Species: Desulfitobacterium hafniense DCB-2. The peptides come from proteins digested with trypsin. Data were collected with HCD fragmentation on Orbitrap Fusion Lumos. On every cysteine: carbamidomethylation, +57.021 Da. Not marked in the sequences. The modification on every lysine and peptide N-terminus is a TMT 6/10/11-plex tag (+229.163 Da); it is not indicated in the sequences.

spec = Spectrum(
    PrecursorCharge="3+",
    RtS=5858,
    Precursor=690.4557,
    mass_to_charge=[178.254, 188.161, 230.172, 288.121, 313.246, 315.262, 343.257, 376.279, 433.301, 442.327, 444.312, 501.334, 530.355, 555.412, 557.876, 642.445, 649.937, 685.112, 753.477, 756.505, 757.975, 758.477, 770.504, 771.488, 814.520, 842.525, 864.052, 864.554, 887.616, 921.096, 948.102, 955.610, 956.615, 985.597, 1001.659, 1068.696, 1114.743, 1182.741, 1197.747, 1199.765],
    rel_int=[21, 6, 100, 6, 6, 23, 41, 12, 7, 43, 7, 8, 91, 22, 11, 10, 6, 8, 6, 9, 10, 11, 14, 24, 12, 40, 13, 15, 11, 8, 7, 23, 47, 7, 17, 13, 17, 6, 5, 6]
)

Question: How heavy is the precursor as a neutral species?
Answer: 2068.345 Da = 3 × (m/z − 1.00728).

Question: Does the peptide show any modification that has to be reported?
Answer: No modification to report.

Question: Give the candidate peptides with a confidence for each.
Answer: IVISEAILNKPGK
Confidence: 99%

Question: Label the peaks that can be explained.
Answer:
230.172 intact tag
288.121 internal SEA
315.262 a1
343.257 b1
376.279 y1
433.301 y2
442.327 b2
444.312 y4 2+
501.334 y5 2+
530.355 y3
555.412 b3
557.876 y6 2+
642.445 b4
649.937 y8 2+
753.477 b5-H2O
757.975 y10 2+
758.477 y10 2+ isotope
770.504 b10 2+
771.488 b5
814.520 y11 2+
842.525 b6
864.052 y12 2+
864.554 y12 2+ isotope
887.616 y4
955.610 b7
1001.659 y5
1068.696 b8
1114.743 y6
1182.741 b9

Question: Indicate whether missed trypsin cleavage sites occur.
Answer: The peptide contains none.